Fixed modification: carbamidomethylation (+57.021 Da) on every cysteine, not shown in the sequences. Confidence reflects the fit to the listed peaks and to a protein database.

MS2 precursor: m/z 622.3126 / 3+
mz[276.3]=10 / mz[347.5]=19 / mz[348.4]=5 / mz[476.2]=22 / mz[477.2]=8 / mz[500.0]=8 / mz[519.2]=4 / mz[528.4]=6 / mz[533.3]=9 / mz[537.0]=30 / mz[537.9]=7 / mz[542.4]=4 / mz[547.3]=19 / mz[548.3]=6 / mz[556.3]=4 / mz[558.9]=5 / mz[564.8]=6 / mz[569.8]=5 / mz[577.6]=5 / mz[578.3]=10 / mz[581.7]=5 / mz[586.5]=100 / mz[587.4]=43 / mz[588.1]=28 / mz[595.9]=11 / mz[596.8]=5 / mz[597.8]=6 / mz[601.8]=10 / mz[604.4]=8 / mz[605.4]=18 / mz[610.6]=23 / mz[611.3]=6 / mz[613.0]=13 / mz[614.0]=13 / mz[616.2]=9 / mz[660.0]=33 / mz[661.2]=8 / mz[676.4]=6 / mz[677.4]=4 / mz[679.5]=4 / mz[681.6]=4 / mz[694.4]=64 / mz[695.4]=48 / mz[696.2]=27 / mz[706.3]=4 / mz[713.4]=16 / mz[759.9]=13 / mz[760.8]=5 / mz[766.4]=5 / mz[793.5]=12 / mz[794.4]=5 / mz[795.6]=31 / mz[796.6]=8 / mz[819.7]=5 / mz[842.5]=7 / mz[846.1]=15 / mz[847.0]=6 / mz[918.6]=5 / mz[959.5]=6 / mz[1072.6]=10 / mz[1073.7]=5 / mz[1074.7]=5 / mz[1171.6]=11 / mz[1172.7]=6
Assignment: INVNTECQLVFAEATR (prob. 99%)
Theoretical neutral mass: 1863.9149 Da | Intensity explained: 49% | Bonds covered: 11 of 15 | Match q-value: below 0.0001 | Observed mass: 1863.916 Da
Explained peaks: {"b10(2+)": 586.5, "y6": 694.4, "b11(2+)": 660.0, "b14(2+)": 795.6, "b9(2+)": 537.0, "y4": 476.2, "y5": 547.3, "b15(2+)": 846.1, "b13(2+)": 759.9, "y7": 793.5, "b10": 1171.6, "y2": 276.3, "b9": 1072.6, "y4 isotope": 477.2, "y10(2+)": 597.8, "b8": 959.5, "y6-18": 676.4, "y5 isotope": 548.3, "b10 isotope": 1172.7, "y14(2+)": 819.7, "b9 isotope": 1073.7, "y7 isotope": 794.4, "b5": 542.4}

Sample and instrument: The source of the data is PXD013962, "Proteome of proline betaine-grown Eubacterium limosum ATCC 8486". The specimen is from Eubacterium limosum. Sample conditions: strain: ATCC 8486; material: cells; medium: defined medium with 50 mM proline betaine; treatment: growth substrate proline betaine. Protease used: trypsin. The spectra were recorded on Orbitrap Fusion. Expect fragment mass errors of up to 0.5 m/z.